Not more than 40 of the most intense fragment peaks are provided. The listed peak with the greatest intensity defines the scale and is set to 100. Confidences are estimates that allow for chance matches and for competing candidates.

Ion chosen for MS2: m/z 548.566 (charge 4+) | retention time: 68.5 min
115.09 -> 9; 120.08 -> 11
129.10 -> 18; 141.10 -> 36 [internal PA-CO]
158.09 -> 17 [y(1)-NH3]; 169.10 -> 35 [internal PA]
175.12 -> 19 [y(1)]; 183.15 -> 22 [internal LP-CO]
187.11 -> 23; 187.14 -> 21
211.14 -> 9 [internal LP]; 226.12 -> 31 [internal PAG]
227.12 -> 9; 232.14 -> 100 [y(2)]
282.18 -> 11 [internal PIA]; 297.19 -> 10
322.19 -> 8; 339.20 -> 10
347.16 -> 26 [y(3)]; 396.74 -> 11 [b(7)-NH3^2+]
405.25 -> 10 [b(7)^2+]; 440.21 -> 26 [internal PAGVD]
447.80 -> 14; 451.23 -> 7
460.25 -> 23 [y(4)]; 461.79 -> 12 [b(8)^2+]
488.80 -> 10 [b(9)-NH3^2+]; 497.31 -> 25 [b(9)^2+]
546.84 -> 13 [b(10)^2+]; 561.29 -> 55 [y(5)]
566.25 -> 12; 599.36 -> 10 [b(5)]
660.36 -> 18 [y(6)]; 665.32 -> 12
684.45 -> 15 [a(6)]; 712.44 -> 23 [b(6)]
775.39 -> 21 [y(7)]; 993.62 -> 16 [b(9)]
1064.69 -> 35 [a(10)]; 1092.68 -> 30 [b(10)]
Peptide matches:
1. [Carbamidomethyl]-SRIGKLPIAVPAGVDVTIDGR (tentative, 45%)
2. SRIGK[Carbamidomethyl]LPIAVPAGVDVTIDGR (doubtful, 30%)
Same sequence; the site is what is uncertain.
Neutral mass: 2190.235 Da

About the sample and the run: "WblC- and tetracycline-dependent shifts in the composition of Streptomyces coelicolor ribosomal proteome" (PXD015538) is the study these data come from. Species: Streptomyces coelicolor A3(2). Conditions of this sample: strain: A3(2); material: 70S ribosome fraction; genotype: wblC deletion mutant; treatment: tetracycline; dose: 0.25 µg/ml; time: 2 h. Peptides were produced with trypsin as the protease. Acquired on Q Exactive with HCD.